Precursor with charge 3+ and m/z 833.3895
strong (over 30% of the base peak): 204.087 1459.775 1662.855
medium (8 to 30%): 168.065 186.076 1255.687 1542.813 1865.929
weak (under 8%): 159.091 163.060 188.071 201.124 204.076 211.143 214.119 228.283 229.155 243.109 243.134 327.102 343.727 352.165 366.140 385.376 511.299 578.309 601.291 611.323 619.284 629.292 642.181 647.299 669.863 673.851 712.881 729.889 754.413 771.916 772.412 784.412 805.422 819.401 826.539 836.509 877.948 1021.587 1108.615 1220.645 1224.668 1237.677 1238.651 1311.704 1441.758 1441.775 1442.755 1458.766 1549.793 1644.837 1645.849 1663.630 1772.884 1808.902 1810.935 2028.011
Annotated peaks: y2 352.17; y11²⁺ 673.85; b2 211.14; b7 836.51; b9 1021.59; b9²⁺ 511.30; b10 1108.62; b11 1255.69; b11-H2O 1237.68; b11-NH3 1238.65; HexNAc-2H2O oxonium 168.07; HexNAc-H2O oxonium 186.08; HexNAc oxonium 204.09; HexHexNAc oxonium 366.14; Y0 1459.78; Y1 1662.86; Y1+Fuc 1808.90; Y2 1865.93; int NQ 243.11; immonium W 159.09
First choice: IPVRKNQN(+1038.38)ASFW [90%]
PTMs: an N-glycan of composition HexNAc2Hex3Fuc1 on N8
Mass error: -0.7 ppm
Share of listed intensity explained: 69%
Backbone bonds with an ion: 6 of 11
Order not shown by the fragments: V3-Q7, N8-A9

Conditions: Taxonomy: Caenorhabditis elegans. The sample: strain: syp-4::ha(ie29); gfp::cosa-1(meIs8); genotype: HA-tagged SYP-4, GFP-tagged COSA-1; material: meiotic nuclei from germline; time: young adult (48 hours after L1); medium: peptone-enriched nematode growth medium with E. coli OP50; treatment: bait: anti-HA antibody (SYP-4::HA); extract: anti-HA immunoprecipitation, in-gel digestion. The proteins underwent chymotrypsin digestion.